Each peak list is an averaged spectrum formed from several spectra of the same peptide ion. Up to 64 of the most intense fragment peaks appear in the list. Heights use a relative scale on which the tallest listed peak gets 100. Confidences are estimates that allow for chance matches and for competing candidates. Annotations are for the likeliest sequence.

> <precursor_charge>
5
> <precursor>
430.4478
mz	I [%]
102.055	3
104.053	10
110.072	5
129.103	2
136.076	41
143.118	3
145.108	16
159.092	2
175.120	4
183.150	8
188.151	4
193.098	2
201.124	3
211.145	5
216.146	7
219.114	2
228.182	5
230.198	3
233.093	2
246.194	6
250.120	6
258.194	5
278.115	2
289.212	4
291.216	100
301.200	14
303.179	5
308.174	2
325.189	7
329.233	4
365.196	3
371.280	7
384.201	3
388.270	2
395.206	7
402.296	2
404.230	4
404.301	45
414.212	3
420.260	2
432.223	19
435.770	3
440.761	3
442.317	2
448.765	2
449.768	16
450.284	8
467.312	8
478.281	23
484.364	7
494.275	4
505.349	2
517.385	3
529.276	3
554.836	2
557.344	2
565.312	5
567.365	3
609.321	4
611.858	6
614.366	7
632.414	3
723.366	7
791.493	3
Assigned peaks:
291.216  y1
404.301  y2
136.076  imm. Y
432.223  b3
145.108  cleaved tag
449.768  b6^2
104.053  imm. M
183.150  internal PL-CO
467.312  internal PPK[iTRAQ4plex]
216.146  b1
325.189  internal PLN
250.120  internal NY-CO
611.858  b9^2
303.179  b2
211.145  internal PL
404.230  a3
188.151  a1
517.385  y3
440.761  b6-H2O^2
529.276  b4
102.055  imm. E
632.414  y4
414.212  b3-H2O
791.493  internal PPK[iTRAQ4plex]PLN
278.115  internal NY
554.836  b8^2
Sequence: [iTRAQ4plex]-ASEPPK[iTRAQ4plex]PLNYMDILK[iTRAQ4plex] (firm, 99%)
PTMs: an iTRAQ 4-plex tag on the N-terminus, an iTRAQ 4-plex tag on K6 and an iTRAQ 4-plex tag on K15 | Theoretical neutral mass: 2147.2026 Da | Intensity explained: 65%

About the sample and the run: Biological source: Plasmodium falciparum. Ions fragmented via HCD.